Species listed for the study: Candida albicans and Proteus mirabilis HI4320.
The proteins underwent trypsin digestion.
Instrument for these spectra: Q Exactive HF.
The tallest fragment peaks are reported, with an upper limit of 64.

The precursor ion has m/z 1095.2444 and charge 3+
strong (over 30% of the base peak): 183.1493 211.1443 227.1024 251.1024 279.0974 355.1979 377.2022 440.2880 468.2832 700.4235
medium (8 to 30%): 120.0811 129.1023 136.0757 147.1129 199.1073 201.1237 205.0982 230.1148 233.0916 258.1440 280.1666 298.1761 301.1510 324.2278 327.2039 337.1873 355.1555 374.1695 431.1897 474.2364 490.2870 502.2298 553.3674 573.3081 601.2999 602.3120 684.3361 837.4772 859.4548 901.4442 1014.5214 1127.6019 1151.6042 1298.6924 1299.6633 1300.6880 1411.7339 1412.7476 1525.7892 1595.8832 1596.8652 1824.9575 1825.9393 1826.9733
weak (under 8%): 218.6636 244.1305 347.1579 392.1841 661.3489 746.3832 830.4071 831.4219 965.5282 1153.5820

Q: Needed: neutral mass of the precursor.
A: Mass (neutral) 3282.711 Da, computed as (m/z − 1.00728) × 3.

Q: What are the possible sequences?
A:
1. N[+0.9840]YLPISGIPEFGAVTQALLFGEQHPIITEK	0.98

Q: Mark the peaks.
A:
251.1024,a2+
355.1979,internal-PISG
700.4235,y6+
279.0974,b2+
468.2832,internal-PISGI
377.2022,y3+
298.1761,internal-PIS
502.2298,internal-PEFGA
601.2999,internal-PEFGAV
1298.6924,y11+
1151.6042,y10+
374.1695,b3-H2O+
258.1440,y2-H2O+
136.0757,immonium Y
1412.7476,y12+ M+1
1411.7339,y12+
490.2870,y4+
120.0811,immonium F
837.4772,y7+
301.1510,internal-TQA
147.1129,y1+
602.3120,b5+
1824.9575,y16+
1595.8832,y14+
129.1023,y1-H2O+
280.1666,internal-PIS-H2O
324.2278,internal-LPI
859.4548,b8+
431.1897,internal-PEFG
746.3832,b7+
392.1841,b3+
965.5282,y8+

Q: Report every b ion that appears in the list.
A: b2, b3, b5, b7 and b8.